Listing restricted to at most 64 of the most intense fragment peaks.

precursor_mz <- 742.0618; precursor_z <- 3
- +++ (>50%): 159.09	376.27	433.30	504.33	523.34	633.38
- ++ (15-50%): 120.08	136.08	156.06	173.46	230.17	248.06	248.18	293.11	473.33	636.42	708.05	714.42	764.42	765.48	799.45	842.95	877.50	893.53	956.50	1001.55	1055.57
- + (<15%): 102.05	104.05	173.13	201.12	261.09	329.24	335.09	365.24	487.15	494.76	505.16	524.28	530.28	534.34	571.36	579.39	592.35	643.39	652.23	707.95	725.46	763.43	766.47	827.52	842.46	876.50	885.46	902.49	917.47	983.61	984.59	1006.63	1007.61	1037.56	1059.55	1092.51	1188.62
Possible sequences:
* TVGLSQLQEVYELMEAGK[+229.1629] [99%]
Modified residues: a TMT 6/10/11-plex tag on K18; Elemental formula: C95[13C]4H163N22[15N]O32S; Theoretical neutral mass: 2223.1660 Da; Matched intensity: 41%; Bonds covered: 9 of 17; Observed mass: 2223.164 Da; Residues whose order the peaks leave open: T1-V2, G3-E9, Y11-E12
What each peak is: 102.05 [immonium E] | 104.05 [immonium M] | 136.08 [immonium Y] | 173.13 [a2+] | 201.12 [b2+] | 230.17 [intact tag] | 376.27 [y1+] | 433.30 [y2+] | 504.33 [y3+] | 633.38 [y4+] | 764.42 [y5+] | 877.50 [y6+] | 956.50 [b9+] | 1037.56 [b10-H2O+] | 1055.57 [b10+]

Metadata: The sample was sourced from Thermochaetoides thermophila. Recorded for this sample: strain: CGMCC 3.17990; material: mycelium; medium: CCM medium; time: 3 days growth; temperature: 30, 50 and 55 °C mixed in one TMT set; fraction: 17. enzyme=trypsin. Acquisition details: instrument Q Exactive Plus, fragmentation HCD.